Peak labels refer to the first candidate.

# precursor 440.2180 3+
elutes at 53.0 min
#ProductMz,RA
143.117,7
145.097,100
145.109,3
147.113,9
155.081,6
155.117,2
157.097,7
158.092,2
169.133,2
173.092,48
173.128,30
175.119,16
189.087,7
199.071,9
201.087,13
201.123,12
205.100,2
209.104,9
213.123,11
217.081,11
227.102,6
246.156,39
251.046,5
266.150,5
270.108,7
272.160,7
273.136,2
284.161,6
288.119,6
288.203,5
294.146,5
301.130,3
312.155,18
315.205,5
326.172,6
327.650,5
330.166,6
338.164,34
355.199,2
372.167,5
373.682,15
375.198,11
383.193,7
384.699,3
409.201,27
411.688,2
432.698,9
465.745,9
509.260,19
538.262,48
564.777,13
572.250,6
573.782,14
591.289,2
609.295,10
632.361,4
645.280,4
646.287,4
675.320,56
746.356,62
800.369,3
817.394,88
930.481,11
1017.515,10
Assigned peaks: [(175.119, "y1 +R"), (246.156, "y2 +A"), (375.198, "y3 +E"), (538.262, "y4 +Y"), (675.320, "y5 +H"), (338.164, "y5++"), (746.356, "y6 +A"), (373.682, "y6++"), (817.394, "y7 +A"), (409.201, "y7++"), (930.481, "y8 +I"), (465.745, "y8++"), (1017.515, "y9 +S"), (509.260, "y9++"), (573.782, "y10++ +E"), (609.295, "y11++ +A"), (173.092, "b2 +TA"), (158.092, "y1-NH3"), (800.369, "y7-NH3"), (564.777, "y10-H2O++"), (155.081, "b2-H2O"), (145.097, "a2"), (173.128, "int SI-CO"), (189.087, "int ES-CO"), (199.071, "int ES-H2O"), (201.087, "int AE"), (201.123, "int SI"), (209.104, "int AH"), (217.081, "int ES"), (270.108, "int AES-H2O"), (272.160, "int SIA"), (273.136, "int HY-CO"), (288.119, "int AES"), (301.130, "int HY"), (312.155, "int ESI-H2O"), (330.166, "int ESI"), (372.167, "int AHY")]
Call: TAESIAAHYEAR, probability 0.99
Modified residues: none
Monoisotopic mass: 1317.6313 Da
Mass error: +0.6 ppm
Matched intensity: 85%
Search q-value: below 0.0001
Protein's organism: Bdellovibrio bacteriovorus
Precursor neutral mass: 1317.632 Da

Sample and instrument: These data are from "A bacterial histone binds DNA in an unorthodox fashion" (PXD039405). Conditions of this sample: organism: Bdellovibrio bacteriovorus; material: cells; extract: whole cell extract; method: Q Exactive, HCD, 120 min gradient. Digestion of the proteins employed trypsin. Note that fragmentation was by HCD.